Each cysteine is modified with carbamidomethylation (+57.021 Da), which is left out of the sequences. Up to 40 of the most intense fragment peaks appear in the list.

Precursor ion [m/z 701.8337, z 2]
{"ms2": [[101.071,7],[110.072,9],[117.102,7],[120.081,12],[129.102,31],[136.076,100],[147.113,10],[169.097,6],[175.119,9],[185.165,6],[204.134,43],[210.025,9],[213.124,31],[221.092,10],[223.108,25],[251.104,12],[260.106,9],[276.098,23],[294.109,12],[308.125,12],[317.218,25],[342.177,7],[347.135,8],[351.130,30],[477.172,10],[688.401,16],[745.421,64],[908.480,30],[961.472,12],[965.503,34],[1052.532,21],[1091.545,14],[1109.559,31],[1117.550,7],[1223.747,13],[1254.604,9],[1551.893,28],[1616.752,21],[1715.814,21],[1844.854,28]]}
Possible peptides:
#1 (carb)-SYGSGYGGNSLLGK (confidence 80%)
#2 none of these (confidence 20%)
Neutral mass: 1401.653 Da
Annotation: 147.113 y1, 204.134 y2, 317.218 y3, 688.401 y7, 745.421 y8, 908.480 y9, 965.503 y10, 1052.532 y11, 1109.559 y12, 294.109 b2, 351.130 b3, 129.102 y1-H2O, 1091.545 y12-H2O, 1254.604 y13-H2O, 276.098 b2-H2O, 477.172 b5-H2O, 221.092 internal YG, 308.125 internal YGS, 136.076 immonium Y

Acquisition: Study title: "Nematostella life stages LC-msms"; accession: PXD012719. This one is from Nematostella vectensis. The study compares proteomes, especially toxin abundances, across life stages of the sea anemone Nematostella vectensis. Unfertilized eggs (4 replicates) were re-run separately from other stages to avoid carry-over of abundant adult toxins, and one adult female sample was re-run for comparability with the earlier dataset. Proteolysis: trypsin. Instrument | Q Exactive. Where isotope peaks gave a fragment's charge, it was converted to its singly charged m/z.